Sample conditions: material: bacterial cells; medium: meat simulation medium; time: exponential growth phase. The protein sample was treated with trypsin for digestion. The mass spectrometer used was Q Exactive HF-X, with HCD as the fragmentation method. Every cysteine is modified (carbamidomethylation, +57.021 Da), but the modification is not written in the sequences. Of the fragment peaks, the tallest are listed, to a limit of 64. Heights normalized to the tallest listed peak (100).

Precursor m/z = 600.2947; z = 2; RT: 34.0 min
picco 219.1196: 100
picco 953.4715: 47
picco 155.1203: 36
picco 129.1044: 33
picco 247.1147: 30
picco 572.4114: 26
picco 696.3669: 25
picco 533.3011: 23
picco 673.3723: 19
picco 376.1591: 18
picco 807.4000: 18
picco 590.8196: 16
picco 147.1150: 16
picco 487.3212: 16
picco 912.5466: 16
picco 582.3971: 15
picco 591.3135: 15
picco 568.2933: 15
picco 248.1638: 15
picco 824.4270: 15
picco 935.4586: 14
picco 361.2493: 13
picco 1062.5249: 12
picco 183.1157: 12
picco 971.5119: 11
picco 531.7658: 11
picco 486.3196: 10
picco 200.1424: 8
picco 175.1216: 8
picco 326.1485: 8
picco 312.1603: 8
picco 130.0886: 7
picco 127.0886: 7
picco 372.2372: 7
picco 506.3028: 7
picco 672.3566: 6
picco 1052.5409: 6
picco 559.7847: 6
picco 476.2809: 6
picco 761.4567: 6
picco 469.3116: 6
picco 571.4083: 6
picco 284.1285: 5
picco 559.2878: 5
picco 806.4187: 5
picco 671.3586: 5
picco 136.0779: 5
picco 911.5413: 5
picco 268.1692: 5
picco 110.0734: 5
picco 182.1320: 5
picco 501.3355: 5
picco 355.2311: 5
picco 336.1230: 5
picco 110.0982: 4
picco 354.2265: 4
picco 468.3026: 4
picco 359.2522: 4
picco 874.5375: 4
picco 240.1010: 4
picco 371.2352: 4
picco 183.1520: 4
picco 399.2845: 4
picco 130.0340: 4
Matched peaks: 147.1150 -> y1 +K, 248.1638 -> y2 +T, 361.2493 -> y3 +L, 476.2809 -> y4 +D, 533.3011 -> y5 +G, 696.3669 -> y6 +Y, 824.4270 -> y7 +Q, 953.4715 -> y8 +E, 1052.5409 -> y9 +V, 247.1147 -> b2 +M[+15.9949]V, 376.1591 -> b3 +E, 129.1044 -> y1-H2O, 130.0886 -> y1-NH3, 806.4187 -> y7-H2O, 807.4000 -> y7-NH3, 935.4586 -> y8-H2O, 183.1157 -> b2-CH4SO, 312.1603 -> b3-CH4SO, 219.1196 -> a2, 568.2933 -> parent-CH4SO++, 336.1230 -> int YGD, 136.0779 -> imm. Y
Ranking:
  M[+15.9949]VEQYGDLTK (0.99)
Modifications: oxidation on M1
Monoisotopic mass: 1198.5540 Da
Bond coverage: 9 of 9
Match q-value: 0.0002
Neutral mass: 1198.575 Da